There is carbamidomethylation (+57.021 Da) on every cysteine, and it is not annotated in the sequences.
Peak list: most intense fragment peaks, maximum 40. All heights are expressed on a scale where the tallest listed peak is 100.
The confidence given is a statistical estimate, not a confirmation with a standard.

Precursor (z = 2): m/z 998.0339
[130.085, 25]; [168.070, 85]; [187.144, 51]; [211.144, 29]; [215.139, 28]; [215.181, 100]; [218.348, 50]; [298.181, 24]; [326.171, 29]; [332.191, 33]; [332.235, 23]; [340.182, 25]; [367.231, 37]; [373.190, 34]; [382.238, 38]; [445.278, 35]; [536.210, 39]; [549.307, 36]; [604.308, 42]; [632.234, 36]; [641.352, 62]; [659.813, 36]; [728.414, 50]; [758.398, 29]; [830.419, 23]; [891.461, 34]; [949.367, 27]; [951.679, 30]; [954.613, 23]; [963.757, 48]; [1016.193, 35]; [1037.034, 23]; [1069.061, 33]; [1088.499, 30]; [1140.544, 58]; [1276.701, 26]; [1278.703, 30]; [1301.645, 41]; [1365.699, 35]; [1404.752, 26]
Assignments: 332.191 is y3 +GQK | 445.278 is y4 +L | 1276.701 is y11 | 1404.752 is y12 +Q | 215.139 is b2 +TI | 130.085 is y1-NH3 | 758.398 is y13-NH3 2+ | 298.181 is b3-H2O | 187.144 is a2
Assignment: TITFQQFQEAVKELGQK
Confidence: 90%
Alternatives: n/a
Formula: C90H143N23O28
Theoretical neutral mass: 1994.0473 Da
Precursor error: +3.0 ppm
Backbone bonds with an ion: 5 of 16
Protein match: Tubulin polymerization promoting protein family member 2 (TPPP2, A0A9L0TT02)
Species: Equus caballus
Residues the ladder does not order: T1-I2, T3-Q5, F7-E13, G15-K17

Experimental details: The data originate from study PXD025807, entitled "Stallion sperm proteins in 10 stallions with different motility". Sample source (organism): Equus caballus. Conditions of this sample: material: spermatozoa; method: reversed-phase UHPLC, positive ESI, Q-TOF, auto MS/MS, label-free. The peptides result from digestion with trypsin. Fragmentation by CID.